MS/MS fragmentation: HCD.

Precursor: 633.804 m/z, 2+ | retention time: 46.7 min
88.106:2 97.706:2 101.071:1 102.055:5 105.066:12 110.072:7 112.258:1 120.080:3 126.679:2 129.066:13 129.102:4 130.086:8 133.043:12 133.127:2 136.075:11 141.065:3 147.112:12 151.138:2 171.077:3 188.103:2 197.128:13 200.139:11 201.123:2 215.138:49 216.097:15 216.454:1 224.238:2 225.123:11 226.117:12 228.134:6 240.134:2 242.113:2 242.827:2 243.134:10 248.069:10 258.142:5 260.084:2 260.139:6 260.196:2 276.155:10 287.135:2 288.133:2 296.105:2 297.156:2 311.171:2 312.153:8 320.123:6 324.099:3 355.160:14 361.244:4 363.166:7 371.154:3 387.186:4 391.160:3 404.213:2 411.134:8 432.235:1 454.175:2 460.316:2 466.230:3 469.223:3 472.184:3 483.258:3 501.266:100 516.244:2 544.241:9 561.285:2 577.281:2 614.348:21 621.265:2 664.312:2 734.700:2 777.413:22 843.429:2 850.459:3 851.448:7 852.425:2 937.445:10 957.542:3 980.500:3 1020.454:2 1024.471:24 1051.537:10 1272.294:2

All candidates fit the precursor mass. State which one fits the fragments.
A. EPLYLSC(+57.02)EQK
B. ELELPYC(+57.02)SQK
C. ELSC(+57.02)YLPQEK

Choice C, ELSC(+57.02)YLPQEK. Matches among the b and y ions: 2 for A, 3 for B and 10 for C.

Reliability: secure, 99%
Interpreted peaks: 501.27 [y4] | 215.14 [a2] | 1024.47 [y8] | 777.41 [y6] | 614.35 [y5] | 355.16 [internal PQE] | 147.11 [y1] | 226.12 [internal PQ] | 133.04 [immonium C(cam)] | 136.08 [immonium Y] | 225.12 [b2-H2O] | 243.13 [b2] | 937.45 [y7] | 248.07 [internal SC(+57.02)] | 276.16 [y2] | 411.13 [internal SC(+57.02)Y] | 130.09 [y1-NH3] | 312.15 [b3-H2O] | 102.06 [a1] | 258.14 [y2-H2O] | 129.10 [y1-H2O] | 387.19 [y3-NH3] | 469.22 [y7^2+] | 483.26 [y4-H2O] | 324.10 [internal C(+57.02)Y] | 472.18 [b4-H2O] | 404.21 [y3] | 296.11 [internal C(+57.02)Y-CO] | 201.12 [internal LS] | 101.07 [immonium Q]